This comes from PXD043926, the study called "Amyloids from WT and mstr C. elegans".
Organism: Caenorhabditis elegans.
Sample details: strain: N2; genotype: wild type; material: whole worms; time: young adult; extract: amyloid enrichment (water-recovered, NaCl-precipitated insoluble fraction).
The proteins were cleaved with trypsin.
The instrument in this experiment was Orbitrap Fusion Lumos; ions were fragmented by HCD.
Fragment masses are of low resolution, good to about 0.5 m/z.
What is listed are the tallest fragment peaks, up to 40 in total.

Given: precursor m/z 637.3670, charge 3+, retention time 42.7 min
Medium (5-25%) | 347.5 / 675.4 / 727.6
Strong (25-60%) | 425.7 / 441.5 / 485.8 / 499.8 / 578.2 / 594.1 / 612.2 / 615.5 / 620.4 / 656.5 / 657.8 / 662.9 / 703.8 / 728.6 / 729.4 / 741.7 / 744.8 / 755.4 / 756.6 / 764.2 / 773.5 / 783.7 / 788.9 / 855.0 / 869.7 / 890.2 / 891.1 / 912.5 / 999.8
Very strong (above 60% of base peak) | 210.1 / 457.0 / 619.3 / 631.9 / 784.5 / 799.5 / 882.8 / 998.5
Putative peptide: SILRDAVNELALHFLAK [secure, 99%]
Theoretical neutral mass: 1909.0785 Da
Error: +0.3 ppm
Backbone bonds with an ion: 8 of 16
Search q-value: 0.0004
Residues the ladder does not order: S1-A6, H13-A16
Annotated peaks: y8++ 457.0, b9++ 499.8, y10++ 578.2, y5 615.5, b6 656.5, a7 727.6, y6 728.6, b7 755.4, y7 799.5, b8 869.7, b16++ 882.8, y8 or y16++ 912.5, b9 998.5